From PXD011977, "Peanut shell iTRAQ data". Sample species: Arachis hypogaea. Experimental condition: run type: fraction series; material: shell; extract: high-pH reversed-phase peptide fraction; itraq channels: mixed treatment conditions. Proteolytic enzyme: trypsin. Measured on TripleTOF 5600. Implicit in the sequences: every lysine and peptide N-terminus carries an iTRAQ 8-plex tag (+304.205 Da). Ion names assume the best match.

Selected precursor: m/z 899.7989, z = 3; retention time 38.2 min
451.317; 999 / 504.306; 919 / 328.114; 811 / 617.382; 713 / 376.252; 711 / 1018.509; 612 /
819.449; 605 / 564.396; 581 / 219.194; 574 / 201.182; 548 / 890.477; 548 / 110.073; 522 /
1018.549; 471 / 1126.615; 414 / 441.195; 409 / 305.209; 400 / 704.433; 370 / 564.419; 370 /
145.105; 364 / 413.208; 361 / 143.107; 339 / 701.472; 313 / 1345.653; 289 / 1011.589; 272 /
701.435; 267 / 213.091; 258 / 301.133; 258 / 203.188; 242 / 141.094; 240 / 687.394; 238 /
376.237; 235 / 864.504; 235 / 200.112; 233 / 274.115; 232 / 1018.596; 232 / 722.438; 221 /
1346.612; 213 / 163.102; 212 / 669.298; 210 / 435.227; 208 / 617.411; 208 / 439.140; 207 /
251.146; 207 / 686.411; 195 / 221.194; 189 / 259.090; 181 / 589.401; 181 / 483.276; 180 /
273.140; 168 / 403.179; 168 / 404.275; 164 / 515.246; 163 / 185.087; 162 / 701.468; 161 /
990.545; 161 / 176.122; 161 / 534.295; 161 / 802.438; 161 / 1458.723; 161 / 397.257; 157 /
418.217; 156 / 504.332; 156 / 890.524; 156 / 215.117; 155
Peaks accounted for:
110.073,imm(H)
305.209,tag ion
328.114,int(PDD)
376.252,b1
441.195,int(PDDL)
451.317,y1
504.306,b2
564.396,y2
589.401,a3
617.382,b3
686.411,b4-18
687.394,b4-17
701.468,y3
704.433,b4
802.438,b5-17
819.449,b5
890.477,b6
990.545,a7
1011.589,y5
1018.549,b7
1126.615,y6
1345.653,b10
1458.723,b11
Assignment: AQISN[+0.9840]AQPDDLIDFYHLK (99%)
Mods: deamidation on N5
Calculated mass: 2696.4271 Da
Bond coverage: 14 of 17
Neutral mass: 2696.375 Da
Order taken from the database: P8-D10, F14-Y15